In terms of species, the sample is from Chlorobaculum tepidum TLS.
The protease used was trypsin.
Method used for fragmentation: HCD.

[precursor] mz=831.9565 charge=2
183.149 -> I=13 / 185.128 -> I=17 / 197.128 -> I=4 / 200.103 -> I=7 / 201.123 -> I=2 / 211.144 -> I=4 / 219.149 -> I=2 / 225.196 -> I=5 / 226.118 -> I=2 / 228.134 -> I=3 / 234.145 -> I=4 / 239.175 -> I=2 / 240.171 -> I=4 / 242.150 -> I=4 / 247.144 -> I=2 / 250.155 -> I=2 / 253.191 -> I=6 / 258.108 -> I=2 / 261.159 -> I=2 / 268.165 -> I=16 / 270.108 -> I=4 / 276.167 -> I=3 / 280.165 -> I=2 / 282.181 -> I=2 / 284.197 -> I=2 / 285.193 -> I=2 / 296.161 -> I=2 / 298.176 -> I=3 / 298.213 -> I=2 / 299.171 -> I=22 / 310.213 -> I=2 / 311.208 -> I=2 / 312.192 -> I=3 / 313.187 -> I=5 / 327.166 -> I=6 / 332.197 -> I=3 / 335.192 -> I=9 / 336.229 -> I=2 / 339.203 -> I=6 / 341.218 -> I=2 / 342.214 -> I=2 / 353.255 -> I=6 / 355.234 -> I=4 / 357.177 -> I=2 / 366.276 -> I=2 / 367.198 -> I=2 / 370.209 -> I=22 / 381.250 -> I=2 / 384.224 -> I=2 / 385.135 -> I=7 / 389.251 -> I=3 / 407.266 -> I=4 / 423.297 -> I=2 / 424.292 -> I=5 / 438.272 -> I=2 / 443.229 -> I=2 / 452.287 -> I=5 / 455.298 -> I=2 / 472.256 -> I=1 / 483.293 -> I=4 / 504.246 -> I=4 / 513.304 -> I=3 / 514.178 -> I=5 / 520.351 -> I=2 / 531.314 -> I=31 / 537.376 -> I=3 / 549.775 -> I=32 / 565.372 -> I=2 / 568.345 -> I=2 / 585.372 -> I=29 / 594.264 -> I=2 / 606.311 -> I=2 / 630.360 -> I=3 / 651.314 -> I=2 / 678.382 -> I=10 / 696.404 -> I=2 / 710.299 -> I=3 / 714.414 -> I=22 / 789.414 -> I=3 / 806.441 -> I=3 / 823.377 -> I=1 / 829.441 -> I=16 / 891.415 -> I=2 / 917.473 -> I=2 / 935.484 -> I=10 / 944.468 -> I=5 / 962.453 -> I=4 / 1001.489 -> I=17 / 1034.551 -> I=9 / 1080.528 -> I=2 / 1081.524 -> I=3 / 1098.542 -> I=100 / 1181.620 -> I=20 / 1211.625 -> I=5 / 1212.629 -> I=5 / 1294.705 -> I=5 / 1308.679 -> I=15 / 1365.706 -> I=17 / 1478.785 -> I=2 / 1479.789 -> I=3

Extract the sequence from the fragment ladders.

Precursor at m/z 831.9565 and 2+, hence neutral mass 1661.898 Da.

Reading from the C-terminal end, the y series starts at water plus a proton (19.018):
y2 276.167: +257.149 = a gap, perhaps E + K, or R + T
y3 389.251: +113.084 = L/I
y5 585.372: +196.121 = a gap, perhaps P + V
y6 714.414: +129.042 = E
y7 829.441: +115.027 = D
y8 944.468: +115.027 = D
y9 1001.489: +57.021 = G
y10 1098.542: +97.053 = P
y11 1211.625: +113.083 = L/I
y12 1308.679: +97.054 = P
y13 1365.706: +57.027 = G
y14 1478.785: +113.079 = L/I
Last y ion to whole peptide (MH+): 184.12 = a gap, perhaps A + L/I

b series, N-terminal residue first, counted from a proton (1.007):
b2 185.128: +184.121 = a gap, perhaps A + L/I
b3 298.213: +113.085 = L/I
b4 355.234: +57.021 = G
b5 452.287: +97.053 = P
b6 565.372: +113.085 = L/I

Sequence with mass gaps: <gap 184.121>LGPLPGDDE<gap 196.121>L<gap 257.149>. Each L may be isoleucine.

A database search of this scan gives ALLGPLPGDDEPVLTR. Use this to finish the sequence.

Gap 184.121 -> AL (184.121)
Gap 196.121 -> PV (196.121)
Gap 257.149 -> TR (257.149)
Total: 1661.899 Da calculated, 1661.898 Da from the precursor.

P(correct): 0.99
What each peak is: 276.17 -> y2, 389.25 -> y3, 585.37 -> y5, 714.41 -> y6, 829.44 -> y7, 944.47 -> y8, 1001.49 -> y9, 1098.54 -> y10, 549.78 -> y10^2+, 1211.63 -> y11, 606.31 -> y11^2+, 1308.68 -> y12, 1365.71 -> y13, 1478.79 -> y14, 185.13 -> b2, 298.21 -> b3, 355.23 -> b4, 452.29 -> b5, 565.37 -> b6, 568.35 -> y5-NH3, 696.40 -> y6-H2O, 1080.53 -> y10-H2O, 1081.52 -> y10-NH3, 424.29 -> a5, 537.38 -> a6, 183.15 -> PL-CO internal, 197.13 -> PV internal, 211.14 -> PL internal, 268.17 -> LGP internal, 270.11 -> PGD internal, 284.20 -> LLG internal, 310.21 -> PVL internal, 381.25 -> LLGP internal, 385.14 -> PGDD internal, 514.18 -> PGDDE internal, 1212.63 -> y11 iso1, 1479.79 -> y14 iso1
Further peaks fit a co-eluting peptide: AVQAIFVEQFPVTSK [z=2] - 234.15 -> y2, 299.17 -> b3, 335.19 -> y3, 370.21 -> b4, 483.29 -> b5, 531.31 -> y5, 630.36 -> b6, 678.38 -> y6, 806.44 -> y7, 935.48 -> y8, 1034.55 -> y9, 1181.62 -> y10, 1294.71 -> y11